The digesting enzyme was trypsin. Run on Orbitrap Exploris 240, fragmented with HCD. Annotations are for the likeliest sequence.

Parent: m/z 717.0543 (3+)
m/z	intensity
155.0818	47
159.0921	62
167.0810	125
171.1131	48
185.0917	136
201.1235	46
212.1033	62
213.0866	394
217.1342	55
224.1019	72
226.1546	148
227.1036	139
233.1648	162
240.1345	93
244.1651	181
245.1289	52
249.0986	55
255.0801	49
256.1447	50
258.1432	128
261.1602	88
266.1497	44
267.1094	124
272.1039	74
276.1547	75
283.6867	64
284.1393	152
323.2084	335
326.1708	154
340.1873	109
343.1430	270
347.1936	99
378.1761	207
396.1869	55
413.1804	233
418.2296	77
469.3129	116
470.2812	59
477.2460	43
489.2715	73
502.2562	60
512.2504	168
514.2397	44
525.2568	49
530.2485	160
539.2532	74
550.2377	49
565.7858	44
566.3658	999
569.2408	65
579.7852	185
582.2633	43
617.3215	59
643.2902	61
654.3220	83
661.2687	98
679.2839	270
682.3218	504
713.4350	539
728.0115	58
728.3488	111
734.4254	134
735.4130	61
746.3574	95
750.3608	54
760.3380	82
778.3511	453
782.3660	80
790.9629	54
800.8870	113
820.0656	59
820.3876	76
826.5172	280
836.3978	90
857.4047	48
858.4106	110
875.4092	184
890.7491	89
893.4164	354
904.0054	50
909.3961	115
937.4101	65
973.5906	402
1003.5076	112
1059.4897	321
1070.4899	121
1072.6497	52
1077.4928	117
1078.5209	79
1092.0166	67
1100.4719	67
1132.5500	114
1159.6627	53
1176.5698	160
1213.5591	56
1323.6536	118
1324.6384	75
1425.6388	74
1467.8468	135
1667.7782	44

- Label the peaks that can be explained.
  155.08 -> int. PG, 167.08 -> int. PS-18, 185.09 -> int. PS, 212.10 -> int. PGG, 217.13 -> int. FP-28, 226.15 -> y2-18, 227.10 -> int. PE, 233.16 -> int. FI-28, 244.17 -> y2, 245.13 -> int. FP, 261.16 -> int. FI, 266.15 -> int. PAP, 272.10 -> b2, 283.69 -> y5^2+, 323.21 -> int. PPK, 340.19 -> int. PEL, 343.14 -> b3, 396.19 -> int. PGGPS, 469.31 -> y4, 566.37 -> y5, 569.24 -> b5, 682.32 -> b6, 713.44 -> y6, 734.43 -> y14^2+, 790.96 -> y15^2+, 826.52 -> y7, 836.40 -> b8, 875.41 -> b9-18, 893.42 -> b9, 904.01 -> y17^2+, 973.59 -> y8, 1059.49 -> b11-18, 1072.65 -> y9, 1077.49 -> b11, 1176.57 -> b12, 1467.85 -> y14

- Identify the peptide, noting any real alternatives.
  C(+71.04)PAPELPGGPSVFIFPPKPK (confidence 98%)
Likely co-fragmented peptide: EHPWEVMPDLYFYRDPEEIEKEEQAAAEK/5 at m/z 716.53, with 267.11 -> b2, 276.15 -> y2, 347.19 -> y3, 418.23 -> y4, 550.24 -> b4, 617.32 -> y6, 679.28 -> b5, 778.35 -> b6, 909.40 -> b7, 1003.51 -> y9, 1132.55 -> y10